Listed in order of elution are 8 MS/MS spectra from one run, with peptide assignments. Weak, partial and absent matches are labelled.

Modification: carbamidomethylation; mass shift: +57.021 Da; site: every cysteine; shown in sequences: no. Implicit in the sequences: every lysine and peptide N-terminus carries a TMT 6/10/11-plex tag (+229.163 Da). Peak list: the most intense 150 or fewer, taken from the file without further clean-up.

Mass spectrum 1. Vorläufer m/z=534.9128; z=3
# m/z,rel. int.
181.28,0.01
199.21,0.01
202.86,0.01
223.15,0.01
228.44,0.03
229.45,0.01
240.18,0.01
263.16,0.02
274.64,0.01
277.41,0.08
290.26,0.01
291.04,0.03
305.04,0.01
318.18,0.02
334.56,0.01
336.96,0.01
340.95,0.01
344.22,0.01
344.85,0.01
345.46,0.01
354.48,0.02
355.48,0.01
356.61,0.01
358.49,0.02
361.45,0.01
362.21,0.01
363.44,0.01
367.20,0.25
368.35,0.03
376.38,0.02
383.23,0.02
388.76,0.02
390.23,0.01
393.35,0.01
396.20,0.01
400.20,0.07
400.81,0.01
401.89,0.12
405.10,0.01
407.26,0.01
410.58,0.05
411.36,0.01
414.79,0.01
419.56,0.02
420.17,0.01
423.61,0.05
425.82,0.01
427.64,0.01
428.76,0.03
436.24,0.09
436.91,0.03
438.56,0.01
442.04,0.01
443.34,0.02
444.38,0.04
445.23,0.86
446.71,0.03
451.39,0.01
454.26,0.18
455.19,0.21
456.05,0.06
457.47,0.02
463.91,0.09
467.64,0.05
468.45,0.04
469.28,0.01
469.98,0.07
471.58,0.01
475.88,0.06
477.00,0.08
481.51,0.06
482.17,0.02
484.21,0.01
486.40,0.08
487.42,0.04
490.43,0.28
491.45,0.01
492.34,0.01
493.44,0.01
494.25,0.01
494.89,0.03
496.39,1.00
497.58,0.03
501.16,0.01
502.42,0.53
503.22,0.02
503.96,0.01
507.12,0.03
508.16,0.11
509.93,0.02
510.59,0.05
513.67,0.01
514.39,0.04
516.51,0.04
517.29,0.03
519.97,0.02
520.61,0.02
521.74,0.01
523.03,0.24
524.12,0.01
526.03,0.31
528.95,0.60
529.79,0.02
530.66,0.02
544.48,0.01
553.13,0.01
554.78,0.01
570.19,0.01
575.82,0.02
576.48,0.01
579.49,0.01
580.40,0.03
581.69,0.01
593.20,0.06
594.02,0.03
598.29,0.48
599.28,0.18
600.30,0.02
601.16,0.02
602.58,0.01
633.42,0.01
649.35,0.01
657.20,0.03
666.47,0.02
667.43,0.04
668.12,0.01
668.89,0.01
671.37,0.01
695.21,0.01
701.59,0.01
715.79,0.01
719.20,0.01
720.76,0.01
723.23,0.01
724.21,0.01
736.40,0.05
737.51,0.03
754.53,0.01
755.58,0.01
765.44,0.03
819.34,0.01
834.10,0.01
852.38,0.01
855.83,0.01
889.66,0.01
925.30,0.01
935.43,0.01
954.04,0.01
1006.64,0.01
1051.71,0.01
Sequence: RS(+79.97)PTSS(+79.97)PTPQR, 50%; RS(+79.97)PTS(+79.97)SPTPQR, 15%; RSPT(+79.97)SS(+79.97)PTPQR, 10%; RS(+79.97)PT(+79.97)SSPTPQR, 5%; something unlisted, 20%
Measured neutral mass: 1601.717 Da
Fragment matches (top candidate):
mz,ion
228.44,b2-98^2
367.20,b4-18^2
400.20,y3
454.26,b6-98^2
455.19,b2-98
456.05,b2-98+i
502.42,parent-98^3
526.03,y9^2
528.95,parent-18^3
598.29,y5
599.28,y5+i
667.43,y6-98
765.44,y6

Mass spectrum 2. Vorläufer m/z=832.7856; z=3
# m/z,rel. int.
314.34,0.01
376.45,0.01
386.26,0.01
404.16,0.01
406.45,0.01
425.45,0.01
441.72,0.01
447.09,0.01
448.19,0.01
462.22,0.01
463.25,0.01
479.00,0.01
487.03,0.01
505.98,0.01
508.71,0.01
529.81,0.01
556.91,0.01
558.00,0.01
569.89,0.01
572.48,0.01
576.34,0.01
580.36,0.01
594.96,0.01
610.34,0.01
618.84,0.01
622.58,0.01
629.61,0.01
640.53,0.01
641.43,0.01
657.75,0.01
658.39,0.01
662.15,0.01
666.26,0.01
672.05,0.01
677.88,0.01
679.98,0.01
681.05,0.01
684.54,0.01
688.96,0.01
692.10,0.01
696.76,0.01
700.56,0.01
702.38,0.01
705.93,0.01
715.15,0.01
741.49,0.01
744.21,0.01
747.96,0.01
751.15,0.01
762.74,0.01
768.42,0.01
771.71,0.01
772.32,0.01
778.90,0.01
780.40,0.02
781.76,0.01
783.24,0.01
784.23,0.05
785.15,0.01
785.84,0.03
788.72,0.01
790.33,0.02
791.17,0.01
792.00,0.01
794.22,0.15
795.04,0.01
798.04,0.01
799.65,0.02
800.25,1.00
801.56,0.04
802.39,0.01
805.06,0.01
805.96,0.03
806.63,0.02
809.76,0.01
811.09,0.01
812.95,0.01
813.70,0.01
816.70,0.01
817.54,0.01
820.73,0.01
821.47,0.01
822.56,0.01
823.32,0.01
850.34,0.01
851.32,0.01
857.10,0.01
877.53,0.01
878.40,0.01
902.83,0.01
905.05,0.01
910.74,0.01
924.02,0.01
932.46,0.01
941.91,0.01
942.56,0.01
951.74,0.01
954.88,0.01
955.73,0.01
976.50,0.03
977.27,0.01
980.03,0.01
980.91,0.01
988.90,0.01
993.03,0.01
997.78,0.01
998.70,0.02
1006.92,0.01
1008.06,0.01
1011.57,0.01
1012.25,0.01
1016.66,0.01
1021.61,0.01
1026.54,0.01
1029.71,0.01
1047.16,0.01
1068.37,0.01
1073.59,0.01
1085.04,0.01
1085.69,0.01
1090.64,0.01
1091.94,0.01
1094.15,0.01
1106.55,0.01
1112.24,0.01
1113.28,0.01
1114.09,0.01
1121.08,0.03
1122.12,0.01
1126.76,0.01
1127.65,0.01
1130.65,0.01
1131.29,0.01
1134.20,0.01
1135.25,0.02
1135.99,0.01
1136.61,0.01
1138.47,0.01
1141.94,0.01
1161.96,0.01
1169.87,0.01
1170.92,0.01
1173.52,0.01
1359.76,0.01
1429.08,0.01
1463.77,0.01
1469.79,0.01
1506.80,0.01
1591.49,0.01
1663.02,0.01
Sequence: SSPASKPGSTPSRPSS(+79.97)AK, 40%; SSPASKPGSTPSRPS(+79.97)SAK, 25%; SSPASKPGST(+79.97)PSRPSSAK, 10%; SS(+79.97)PASKPGSTPSRPSSAK, 5%; something unlisted, 20%
Measured neutral mass: 2495.335 Da
Fragment matches (top candidate):
mz,ion
800.25,parent-98^3
976.50,b16-98^2

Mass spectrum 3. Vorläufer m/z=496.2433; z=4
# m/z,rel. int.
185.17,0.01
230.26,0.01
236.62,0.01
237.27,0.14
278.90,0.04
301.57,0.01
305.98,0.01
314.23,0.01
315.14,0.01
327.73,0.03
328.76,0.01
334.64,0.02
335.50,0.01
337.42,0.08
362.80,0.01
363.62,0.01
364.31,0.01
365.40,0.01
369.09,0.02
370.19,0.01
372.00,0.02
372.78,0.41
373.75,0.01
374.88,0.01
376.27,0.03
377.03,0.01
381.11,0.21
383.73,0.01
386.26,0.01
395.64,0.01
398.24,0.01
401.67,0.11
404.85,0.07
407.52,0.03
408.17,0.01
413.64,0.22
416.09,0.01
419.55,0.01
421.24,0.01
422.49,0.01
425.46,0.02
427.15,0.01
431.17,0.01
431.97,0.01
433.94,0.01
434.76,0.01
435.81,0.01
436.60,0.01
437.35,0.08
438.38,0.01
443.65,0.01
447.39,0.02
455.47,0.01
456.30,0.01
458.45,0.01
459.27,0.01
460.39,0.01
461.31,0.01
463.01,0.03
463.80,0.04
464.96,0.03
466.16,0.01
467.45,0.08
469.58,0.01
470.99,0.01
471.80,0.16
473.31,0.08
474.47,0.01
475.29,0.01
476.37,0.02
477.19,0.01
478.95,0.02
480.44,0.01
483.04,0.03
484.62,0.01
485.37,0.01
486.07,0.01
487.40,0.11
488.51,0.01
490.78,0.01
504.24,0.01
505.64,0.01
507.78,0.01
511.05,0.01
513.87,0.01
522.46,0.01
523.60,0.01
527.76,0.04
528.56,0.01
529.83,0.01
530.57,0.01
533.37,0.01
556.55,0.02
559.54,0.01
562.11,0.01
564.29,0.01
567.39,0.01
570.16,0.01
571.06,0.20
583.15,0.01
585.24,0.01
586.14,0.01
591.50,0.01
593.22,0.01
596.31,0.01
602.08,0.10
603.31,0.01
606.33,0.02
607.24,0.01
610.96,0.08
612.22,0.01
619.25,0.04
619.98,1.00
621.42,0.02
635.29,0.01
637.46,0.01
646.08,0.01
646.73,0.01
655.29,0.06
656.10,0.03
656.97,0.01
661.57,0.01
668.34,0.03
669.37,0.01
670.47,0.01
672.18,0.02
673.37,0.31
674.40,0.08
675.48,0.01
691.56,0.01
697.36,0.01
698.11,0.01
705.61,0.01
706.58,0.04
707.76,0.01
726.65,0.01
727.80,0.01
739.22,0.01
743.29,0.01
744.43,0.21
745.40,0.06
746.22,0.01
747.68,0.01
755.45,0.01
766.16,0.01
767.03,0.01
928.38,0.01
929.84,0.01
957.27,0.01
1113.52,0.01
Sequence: AEDGAAPSPSSET(+79.97)PK, 90%
Measured neutral mass: 1980.944 Da
Order not fixed by the main ion series: A1-G4, P7-S8, P9-E12
Fragment matches:
mz,ion
237.27,y2^2
278.90,y3-98^2
327.73,y3^2
372.78,b6^2
376.27,y1
471.80,parent-98^4
473.31,y2
474.47,y2+i
527.76,y7^2
571.06,y9-98^2 or y8^2
602.08,b4
610.96,y9-18^2
619.98,y9^2
673.37,b5
674.40,b5+i
706.58,b13-98^2
744.43,b6
745.40,b6+i

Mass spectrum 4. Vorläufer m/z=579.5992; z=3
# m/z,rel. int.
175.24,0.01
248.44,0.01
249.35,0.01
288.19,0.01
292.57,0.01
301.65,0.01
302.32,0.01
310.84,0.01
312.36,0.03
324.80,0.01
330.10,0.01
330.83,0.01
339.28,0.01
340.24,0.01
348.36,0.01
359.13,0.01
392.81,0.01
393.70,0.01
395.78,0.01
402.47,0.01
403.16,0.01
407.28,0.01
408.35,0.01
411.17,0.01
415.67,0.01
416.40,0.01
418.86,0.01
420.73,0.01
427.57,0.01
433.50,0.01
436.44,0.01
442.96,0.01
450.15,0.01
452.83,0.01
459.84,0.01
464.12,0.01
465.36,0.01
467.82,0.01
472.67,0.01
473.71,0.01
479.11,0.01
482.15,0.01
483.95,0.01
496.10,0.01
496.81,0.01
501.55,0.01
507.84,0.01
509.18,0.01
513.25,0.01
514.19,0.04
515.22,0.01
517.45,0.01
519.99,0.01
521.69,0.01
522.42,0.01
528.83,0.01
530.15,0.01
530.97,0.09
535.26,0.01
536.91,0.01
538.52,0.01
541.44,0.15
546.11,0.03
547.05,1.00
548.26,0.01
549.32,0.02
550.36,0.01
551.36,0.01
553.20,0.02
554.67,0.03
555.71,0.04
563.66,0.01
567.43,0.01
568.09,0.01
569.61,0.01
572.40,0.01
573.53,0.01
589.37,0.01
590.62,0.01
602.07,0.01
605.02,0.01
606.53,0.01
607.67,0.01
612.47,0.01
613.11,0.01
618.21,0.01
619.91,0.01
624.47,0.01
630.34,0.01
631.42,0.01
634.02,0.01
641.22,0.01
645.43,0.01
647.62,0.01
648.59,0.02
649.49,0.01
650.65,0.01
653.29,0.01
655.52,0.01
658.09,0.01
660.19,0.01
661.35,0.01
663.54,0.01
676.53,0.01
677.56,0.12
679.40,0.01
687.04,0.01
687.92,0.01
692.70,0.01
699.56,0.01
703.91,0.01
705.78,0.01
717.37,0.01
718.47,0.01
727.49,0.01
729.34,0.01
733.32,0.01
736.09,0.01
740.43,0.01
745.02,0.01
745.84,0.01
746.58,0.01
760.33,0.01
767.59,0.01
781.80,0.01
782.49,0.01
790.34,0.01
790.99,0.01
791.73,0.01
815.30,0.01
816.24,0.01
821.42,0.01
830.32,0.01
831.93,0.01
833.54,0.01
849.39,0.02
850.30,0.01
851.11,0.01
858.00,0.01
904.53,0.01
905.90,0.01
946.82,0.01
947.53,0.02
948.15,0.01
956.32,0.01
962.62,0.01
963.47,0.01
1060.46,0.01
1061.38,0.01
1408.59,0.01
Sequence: YSS(+79.97)VSNIYSDHR, 40%; YS(+79.97)SVSNIYSDHR, 30%; YSSVS(+79.97)NIYSDHR, 30%
Measured neutral mass: 1735.776 Da
Fragment matches (top candidate):
mz,ion
312.36,y2
514.19,y4
515.22,y4+i
530.97,b7^2
546.11,y9^2
547.05,parent-98^3
549.32,b3-98
677.56,y5
947.53,b6

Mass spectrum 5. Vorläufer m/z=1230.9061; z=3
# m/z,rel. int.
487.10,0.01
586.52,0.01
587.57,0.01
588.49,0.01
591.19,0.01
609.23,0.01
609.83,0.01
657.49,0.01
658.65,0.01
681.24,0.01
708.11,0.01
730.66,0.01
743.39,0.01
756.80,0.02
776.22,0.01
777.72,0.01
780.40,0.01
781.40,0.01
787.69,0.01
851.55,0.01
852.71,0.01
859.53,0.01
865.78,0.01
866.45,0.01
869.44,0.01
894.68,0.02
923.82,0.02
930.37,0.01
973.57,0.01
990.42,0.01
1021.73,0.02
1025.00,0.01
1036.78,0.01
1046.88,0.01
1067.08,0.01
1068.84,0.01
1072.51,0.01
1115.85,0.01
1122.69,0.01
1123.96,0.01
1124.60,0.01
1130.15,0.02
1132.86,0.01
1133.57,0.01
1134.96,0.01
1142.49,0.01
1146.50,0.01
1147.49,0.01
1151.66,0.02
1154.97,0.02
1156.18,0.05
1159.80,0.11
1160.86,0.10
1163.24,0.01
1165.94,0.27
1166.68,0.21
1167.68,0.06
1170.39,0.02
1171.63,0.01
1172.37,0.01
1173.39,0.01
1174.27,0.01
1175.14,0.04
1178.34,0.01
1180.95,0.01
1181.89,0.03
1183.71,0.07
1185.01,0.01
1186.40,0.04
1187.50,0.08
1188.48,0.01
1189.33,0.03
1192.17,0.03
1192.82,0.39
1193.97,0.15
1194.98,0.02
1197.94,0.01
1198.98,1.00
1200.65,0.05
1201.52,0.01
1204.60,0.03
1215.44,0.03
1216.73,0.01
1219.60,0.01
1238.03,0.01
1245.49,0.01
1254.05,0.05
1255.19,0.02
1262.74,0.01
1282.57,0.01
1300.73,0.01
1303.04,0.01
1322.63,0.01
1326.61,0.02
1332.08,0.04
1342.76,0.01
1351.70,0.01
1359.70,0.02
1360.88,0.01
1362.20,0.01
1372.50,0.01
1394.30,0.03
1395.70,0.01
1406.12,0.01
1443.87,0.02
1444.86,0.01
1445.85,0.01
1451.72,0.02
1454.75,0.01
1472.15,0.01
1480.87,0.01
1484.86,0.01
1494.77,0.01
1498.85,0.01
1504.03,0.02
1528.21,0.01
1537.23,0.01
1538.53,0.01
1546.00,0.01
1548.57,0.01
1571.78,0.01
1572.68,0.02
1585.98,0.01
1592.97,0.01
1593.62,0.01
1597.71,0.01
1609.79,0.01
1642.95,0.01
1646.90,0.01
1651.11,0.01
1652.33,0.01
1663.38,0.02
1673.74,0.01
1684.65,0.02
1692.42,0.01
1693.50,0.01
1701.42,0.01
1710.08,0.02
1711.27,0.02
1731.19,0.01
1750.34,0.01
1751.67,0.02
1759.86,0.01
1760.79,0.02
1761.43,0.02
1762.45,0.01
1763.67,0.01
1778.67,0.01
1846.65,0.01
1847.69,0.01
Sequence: KAEGATLSNATGAVESTSQAGDRGS(+79.97)VSS(+79.97)YDR, 10%; KAEGATLSNATGAVESTSQAGDRGS(+79.97)VS(+79.97)SYDR, 10%; KAEGATLSNATGAVES(+79.97)TSQAGDRGSVSS(+79.97)YDR, 5%; KAEGATLSNATGAVES(+79.97)TSQAGDRGSVS(+79.97)SYDR, 5%; something unlisted, 70%
Measured neutral mass: 3689.696 Da
Fragment matches (top candidate):
mz,ion
1186.40,y9
1189.33,y23-98^2
1394.30,b25-98^2
1710.08,b30-98^2

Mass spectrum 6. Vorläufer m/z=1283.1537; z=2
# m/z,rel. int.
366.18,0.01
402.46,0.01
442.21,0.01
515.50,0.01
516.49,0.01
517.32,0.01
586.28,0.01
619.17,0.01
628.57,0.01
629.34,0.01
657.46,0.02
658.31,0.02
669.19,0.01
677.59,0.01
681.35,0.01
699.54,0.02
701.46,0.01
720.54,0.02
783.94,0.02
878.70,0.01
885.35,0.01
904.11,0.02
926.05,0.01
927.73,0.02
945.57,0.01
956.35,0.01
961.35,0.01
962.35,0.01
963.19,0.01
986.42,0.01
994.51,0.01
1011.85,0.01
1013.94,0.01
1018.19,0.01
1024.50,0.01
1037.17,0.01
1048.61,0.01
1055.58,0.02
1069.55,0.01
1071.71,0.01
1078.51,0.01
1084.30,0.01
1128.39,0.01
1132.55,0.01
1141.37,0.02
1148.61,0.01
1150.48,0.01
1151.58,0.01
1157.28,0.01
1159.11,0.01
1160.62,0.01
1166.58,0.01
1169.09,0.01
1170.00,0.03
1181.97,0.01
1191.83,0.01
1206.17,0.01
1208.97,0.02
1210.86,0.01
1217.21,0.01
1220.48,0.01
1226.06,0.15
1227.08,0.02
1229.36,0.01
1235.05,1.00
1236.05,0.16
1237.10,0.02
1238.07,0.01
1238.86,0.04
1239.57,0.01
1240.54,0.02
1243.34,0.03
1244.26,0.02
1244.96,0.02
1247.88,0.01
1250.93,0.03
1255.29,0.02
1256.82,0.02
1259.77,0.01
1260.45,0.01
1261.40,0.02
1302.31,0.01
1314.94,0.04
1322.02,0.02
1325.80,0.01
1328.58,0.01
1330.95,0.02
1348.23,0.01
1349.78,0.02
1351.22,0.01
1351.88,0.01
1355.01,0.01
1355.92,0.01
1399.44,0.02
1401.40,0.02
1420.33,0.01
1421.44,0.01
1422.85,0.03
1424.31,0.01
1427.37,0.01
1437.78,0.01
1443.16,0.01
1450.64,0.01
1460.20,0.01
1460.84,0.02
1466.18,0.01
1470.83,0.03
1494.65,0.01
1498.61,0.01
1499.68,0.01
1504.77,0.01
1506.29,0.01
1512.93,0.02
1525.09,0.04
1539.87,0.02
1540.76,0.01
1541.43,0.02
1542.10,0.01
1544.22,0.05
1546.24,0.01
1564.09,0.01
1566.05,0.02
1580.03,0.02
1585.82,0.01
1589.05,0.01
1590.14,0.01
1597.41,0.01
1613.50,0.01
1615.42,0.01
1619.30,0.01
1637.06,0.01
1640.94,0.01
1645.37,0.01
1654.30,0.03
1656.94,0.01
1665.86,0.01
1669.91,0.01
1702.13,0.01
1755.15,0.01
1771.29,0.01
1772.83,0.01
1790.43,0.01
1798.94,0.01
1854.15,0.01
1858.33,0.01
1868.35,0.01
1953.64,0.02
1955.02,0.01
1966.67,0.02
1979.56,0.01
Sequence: TALPTS(+79.97)GSSTGELELLAGEVPAR, 30%; TALPTSGS(+79.97)STGELELLAGEVPAR, 25%; TALPT(+79.97)SGSSTGELELLAGEVPAR, 20%; TALPTSGSS(+79.97)TGELELLAGEVPAR, 10%; something unlisted, 15%
Measured neutral mass: 2564.293 Da
Fragment matches (top candidate):
mz,ion
699.54,y7

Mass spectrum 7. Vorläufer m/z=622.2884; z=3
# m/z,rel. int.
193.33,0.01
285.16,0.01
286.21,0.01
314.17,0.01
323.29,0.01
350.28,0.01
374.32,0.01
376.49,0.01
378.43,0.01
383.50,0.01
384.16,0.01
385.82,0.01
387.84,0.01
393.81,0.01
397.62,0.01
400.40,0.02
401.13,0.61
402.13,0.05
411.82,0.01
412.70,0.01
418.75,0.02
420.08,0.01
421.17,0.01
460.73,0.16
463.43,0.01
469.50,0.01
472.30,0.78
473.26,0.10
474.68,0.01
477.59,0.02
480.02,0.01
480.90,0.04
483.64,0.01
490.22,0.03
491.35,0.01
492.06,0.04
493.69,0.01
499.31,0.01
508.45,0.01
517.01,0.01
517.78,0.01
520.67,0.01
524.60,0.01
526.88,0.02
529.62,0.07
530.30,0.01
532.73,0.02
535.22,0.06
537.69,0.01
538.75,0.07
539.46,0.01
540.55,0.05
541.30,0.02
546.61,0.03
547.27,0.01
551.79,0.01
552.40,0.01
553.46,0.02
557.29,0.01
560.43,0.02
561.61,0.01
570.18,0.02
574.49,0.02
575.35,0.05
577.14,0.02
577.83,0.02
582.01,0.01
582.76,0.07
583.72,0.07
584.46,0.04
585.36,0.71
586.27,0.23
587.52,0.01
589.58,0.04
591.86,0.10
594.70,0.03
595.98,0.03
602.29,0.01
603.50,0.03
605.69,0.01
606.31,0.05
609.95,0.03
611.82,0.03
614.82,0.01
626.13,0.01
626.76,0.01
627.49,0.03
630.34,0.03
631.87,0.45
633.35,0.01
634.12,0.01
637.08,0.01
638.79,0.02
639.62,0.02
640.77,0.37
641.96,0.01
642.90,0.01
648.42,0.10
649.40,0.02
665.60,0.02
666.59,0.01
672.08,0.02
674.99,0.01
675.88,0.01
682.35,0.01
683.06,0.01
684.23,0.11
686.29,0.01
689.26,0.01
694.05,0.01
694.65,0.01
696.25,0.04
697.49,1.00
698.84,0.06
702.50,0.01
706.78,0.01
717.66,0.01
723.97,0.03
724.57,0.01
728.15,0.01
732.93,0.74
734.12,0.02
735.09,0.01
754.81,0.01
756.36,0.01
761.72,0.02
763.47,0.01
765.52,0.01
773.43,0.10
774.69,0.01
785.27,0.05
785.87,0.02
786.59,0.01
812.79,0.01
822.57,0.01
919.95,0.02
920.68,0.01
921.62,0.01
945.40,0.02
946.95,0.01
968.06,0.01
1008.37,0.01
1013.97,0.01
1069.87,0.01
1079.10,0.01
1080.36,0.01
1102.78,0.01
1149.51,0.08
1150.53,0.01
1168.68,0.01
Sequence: SMS(+79.97)SAFCSLLAPER, 50%; SMSS(+79.97)AFCSLLAPER, 35%; S(+79.97)MSSAFCSLLAPER, 15%
Measured neutral mass: 1863.843 Da
Fragment matches (top candidate):
mz,ion
401.13,y3
402.13,y3+i
460.73,b6^2
472.30,y4
535.22,b8-98^2
575.35,b8-18^2
584.46,b8^2
585.36,y5
586.27,y5+i
591.86,b9-98^2
631.87,b9-18^2
640.77,b9^2
648.42,b10-98^2
684.23,b4-18 or b11-98^2
697.49,b10^2
723.97,b11-18^2
732.93,b11^2
773.43,b5
945.40,y8
1149.51,b8-18
1150.53,b8-18+i

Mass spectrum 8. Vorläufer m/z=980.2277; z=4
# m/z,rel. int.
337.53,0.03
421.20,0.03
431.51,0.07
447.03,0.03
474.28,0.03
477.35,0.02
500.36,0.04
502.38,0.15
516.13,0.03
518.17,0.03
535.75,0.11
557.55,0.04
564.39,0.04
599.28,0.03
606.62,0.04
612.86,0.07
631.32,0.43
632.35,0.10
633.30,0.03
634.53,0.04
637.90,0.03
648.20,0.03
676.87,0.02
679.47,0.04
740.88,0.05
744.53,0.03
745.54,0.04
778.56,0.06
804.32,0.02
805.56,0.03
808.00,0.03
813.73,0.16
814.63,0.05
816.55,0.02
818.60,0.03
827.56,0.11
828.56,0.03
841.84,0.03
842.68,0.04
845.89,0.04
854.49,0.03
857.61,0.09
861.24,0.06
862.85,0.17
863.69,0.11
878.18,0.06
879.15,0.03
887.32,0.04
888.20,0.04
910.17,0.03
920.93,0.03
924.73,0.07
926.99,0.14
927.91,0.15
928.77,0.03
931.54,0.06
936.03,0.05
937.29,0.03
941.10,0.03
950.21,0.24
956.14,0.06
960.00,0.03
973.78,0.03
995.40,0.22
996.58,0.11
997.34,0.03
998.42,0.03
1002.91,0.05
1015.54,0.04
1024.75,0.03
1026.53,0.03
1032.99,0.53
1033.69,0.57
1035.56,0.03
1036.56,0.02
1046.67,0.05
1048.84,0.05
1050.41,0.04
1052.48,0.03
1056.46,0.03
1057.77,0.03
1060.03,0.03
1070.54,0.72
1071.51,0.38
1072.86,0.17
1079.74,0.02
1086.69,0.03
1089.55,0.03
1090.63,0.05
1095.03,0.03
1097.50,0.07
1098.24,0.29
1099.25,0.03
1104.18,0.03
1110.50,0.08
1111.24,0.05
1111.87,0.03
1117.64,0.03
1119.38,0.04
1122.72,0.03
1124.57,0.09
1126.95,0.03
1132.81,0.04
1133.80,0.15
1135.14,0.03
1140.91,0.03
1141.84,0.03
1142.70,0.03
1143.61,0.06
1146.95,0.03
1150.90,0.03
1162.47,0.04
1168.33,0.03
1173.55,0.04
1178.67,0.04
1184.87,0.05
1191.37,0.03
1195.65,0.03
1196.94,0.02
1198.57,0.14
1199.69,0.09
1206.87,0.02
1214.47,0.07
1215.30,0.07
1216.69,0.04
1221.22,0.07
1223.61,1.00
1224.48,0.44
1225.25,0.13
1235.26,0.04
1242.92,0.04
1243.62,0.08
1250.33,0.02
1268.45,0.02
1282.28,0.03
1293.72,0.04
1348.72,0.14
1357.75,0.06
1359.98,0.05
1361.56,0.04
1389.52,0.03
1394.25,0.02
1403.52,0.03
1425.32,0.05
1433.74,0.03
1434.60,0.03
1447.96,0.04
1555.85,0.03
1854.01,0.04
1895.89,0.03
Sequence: EGS(+79.97)LGDELLPLGYAEPEPQEGASAGAPSPTLELASR, 85%; something unlisted, 15%
Measured neutral mass: 3916.882 Da
Order not fixed by the main ion series: E1-L8, P10-L11, G12-Y13, A14-E15, P16-A24, G25-A26, P27-R36
Fragment matches:
mz,ion
535.75,y10^2
827.56,b13^2
926.99,b16-98^2
1032.99,y21^2
1070.54,y10
1071.51,y10+i
1110.50,b8
1124.57,y11-17 or y23-17^2
1198.57,y12
1199.69,y12+i
1223.61,b9
1224.48,b9+i
1433.74,b11
1434.60,b11+i
1555.85,b13-98

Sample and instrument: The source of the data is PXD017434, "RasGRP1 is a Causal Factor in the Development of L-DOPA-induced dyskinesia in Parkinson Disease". In terms of species, the sample is from Mus musculus. The study asks how striatal RasGRP1 contributes to L-DOPA-induced dyskinesia in a 6-hydroxydopamine lesioned mouse model of Parkinson disease. Striatum from wild type and RasGRP1 knockout mice treated with L-DOPA was analysed by TMT-labelled phosphoproteomics, with both genotypes multiplexed in each plex. The sample: material: striatum; treatment: L-DOPA; extract: phosphopeptide enrichment (Fe-NTA). Cleavage enzyme: trypsin. Acquisition details: instrument Orbitrap Fusion, fragmentation CID. Expect fragment mass errors of up to 0.5 m/z.